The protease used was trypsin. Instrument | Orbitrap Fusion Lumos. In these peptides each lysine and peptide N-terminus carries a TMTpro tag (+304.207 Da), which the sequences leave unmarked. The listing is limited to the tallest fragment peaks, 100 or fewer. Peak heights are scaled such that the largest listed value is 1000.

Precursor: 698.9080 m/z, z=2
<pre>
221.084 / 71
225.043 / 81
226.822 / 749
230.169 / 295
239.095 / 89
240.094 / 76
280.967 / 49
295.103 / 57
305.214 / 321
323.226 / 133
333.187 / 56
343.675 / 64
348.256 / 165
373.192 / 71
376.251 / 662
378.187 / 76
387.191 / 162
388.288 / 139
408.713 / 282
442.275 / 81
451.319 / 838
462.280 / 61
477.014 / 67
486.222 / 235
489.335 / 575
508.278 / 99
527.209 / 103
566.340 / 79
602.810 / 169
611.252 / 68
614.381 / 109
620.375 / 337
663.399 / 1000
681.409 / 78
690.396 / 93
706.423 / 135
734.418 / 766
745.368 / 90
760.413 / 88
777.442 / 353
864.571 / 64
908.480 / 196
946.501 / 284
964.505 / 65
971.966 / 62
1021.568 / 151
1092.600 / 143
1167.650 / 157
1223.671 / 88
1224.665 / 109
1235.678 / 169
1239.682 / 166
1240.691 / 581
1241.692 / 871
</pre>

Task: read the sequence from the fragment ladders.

For precursor m/z 698.9080 and charge 2+: neutral mass 1395.801 Da.

y series read C-terminus first; origin at water plus a proton (19.018):
y1 451.319: +432.301 = K(+304.21)
y3 663.399: +212.080 = possibly D + P
y4 777.442: +114.043 = N
y5 908.480: +131.038 = M
y6 1021.568: +113.088 = L/I
From: last y ion; to: whole peptide (MH+); difference: 375.24 = A with the terminal +304.21

b ladder as read from the N-terminus, with a proton (1.007) as the base:
b1 376.251: +375.244 = A with the terminal +304.21
b2 489.335: +113.084 = L/I
b3 620.375: +131.040 = M
b4 734.418: +114.043 = N
b6 946.501: +212.083 = possibly D + P
Going from the last b ion to the whole peptide (MH+ minus water): 432.30 = K(+304.21)

Combined: ALMN[212.083 Da]K. These steps give only the mass of each gap. L stands for leucine or isoleucine, which have the same mass.

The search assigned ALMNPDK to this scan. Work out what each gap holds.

212.083 = PD (calculated 212.080)
Total: 1395.804 Da calculated, 1395.801 Da from the precursor.

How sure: 99%
Peak annotations:
451.319,y1
663.399,y3
777.442,y4
908.480,y5
1021.568,y6
376.251,b1
489.335,b2
620.375,b3
734.418,b4
946.501,b6
760.413,y4-NH3
348.256,a1
706.423,a4
690.396,parent-NH3^2+
305.214,cleaved tag